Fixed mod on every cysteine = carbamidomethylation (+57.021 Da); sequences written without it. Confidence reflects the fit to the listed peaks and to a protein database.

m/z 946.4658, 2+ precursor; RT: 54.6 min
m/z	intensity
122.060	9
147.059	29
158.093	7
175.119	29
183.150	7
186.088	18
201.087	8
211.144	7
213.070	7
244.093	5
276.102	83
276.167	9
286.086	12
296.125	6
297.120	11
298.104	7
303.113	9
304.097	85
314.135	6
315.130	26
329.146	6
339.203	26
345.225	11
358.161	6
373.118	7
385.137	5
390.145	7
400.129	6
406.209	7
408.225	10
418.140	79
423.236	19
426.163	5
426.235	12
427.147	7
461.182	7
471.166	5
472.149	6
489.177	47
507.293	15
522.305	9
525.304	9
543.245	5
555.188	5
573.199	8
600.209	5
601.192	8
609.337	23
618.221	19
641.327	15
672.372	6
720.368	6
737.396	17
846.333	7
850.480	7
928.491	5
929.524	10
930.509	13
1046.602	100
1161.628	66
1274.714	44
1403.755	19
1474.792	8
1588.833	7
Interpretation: (carb)-MENAELDVPIQSVFTR - 0.99
Monoisotopic mass: 1890.9146 Da; Precursor error: +1.3 ppm; Precursor neutral mass: 1890.917 Da
Fragment assignments: [(147.059, "a1+"), (158.093, "y1-NH3+"), (175.119, "y1+"), (183.150, "internal PI-CO"), (186.088, "internal NA"), (201.087, "internal AE"), (211.144, "internal PI"), (244.093, "internal EN"), (276.102, "a2+"), (276.167, "y2+"), (286.086, "b2-H2O+"), (297.120, "internal ENA-H2O"), (304.097, "b2+"), (315.130, "internal ENA"), (339.203, "internal PIQ"), (358.161, "internal ELD"), (390.145, "a3+"), (400.129, "b3-H2O+"), (406.209, "y3-NH3+"), (418.140, "b3+"), (423.236, "y3+"), (426.235, "internal PIQS"), (461.182, "a4+"), (471.166, "b4-H2O+"), (472.149, "b4-NH3+"), (489.177, "b4+"), (522.305, "y4+"), (525.304, "internal PIQSV"), (600.209, "b5-H2O+"), (601.192, "b5-NH3+"), (609.337, "y5+"), (618.221, "b5+"), (672.372, "internal PIQSVF"), (720.368, "y6-NH3+"), (737.396, "y6+"), (846.333, "b7+"), (850.480, "y7+"), (929.524, "y8-H2O+"), (930.509, "y8-NH3+"), (1046.602, "y9+"), (1161.628, "y10+"), (1274.714, "y11+"), (1403.755, "y12+"), (1474.792, "y13+"), (1588.833, "y14+")]

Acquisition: Taxonomy: Homo sapiens. Conditions of this sample: clinical group: histologically normal; time: adult; material: platelets; extract: SDS-PAGE gel protein fractionation; method: gel fractionation, LTQ Orbitrap Velos; fraction: 37. The digest was prepared with trypsin. Tandem mass spectra were obtained by HCD.